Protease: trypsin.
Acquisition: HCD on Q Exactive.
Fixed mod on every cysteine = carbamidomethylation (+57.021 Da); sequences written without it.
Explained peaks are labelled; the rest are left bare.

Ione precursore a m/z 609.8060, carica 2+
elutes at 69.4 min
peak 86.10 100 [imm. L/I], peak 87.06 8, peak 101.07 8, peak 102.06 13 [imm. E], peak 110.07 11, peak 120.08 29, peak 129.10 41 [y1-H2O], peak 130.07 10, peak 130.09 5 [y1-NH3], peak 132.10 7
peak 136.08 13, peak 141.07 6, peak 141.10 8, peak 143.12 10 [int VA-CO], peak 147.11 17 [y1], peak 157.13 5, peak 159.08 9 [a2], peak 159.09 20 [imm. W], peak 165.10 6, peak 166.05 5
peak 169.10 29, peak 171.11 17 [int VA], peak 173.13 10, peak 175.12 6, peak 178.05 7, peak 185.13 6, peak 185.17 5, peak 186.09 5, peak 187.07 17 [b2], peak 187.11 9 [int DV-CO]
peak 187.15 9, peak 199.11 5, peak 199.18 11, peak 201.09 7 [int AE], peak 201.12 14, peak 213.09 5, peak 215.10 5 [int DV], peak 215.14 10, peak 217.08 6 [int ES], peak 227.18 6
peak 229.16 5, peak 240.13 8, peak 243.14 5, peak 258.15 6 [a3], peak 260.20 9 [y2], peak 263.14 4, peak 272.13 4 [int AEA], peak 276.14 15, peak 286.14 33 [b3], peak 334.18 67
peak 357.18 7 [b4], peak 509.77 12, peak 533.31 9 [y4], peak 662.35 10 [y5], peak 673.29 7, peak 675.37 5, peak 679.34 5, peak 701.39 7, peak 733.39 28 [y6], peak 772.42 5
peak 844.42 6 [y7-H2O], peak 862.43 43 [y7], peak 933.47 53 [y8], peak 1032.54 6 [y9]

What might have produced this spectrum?
ADVAEAESWLK
How sure: 0.99

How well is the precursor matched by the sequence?
The expected m/z is 609.8037, making the error +3.8 ppm.

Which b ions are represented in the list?
b2, b3 and b4.